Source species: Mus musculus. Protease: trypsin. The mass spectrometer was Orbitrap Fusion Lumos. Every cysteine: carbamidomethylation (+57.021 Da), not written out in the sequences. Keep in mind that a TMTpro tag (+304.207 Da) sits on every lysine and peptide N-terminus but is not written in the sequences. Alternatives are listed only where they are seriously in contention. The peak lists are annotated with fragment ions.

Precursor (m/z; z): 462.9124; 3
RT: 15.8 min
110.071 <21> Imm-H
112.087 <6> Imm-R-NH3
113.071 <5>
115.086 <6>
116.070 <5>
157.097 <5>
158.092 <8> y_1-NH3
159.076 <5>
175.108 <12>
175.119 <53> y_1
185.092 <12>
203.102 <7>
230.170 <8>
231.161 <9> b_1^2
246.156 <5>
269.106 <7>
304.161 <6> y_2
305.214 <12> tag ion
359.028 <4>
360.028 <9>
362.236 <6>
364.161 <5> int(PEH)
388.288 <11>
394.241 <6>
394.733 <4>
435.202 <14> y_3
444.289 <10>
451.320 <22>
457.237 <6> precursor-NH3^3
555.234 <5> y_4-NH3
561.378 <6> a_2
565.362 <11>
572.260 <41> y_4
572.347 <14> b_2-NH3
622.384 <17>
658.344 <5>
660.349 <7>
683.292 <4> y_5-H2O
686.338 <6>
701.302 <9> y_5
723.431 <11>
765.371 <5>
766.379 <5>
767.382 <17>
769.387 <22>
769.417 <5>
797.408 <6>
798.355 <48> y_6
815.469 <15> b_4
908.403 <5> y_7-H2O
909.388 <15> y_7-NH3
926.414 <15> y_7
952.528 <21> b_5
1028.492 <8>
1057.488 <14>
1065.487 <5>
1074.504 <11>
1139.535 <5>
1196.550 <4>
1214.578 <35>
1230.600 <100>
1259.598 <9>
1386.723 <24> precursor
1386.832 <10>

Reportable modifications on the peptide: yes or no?
No, there is none to report.

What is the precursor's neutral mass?
1385.715 Da = 3 × (m/z − 1.00728).

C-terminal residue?
That is arginine (R).

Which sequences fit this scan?
RQPEHMER
Confidence in the match: firm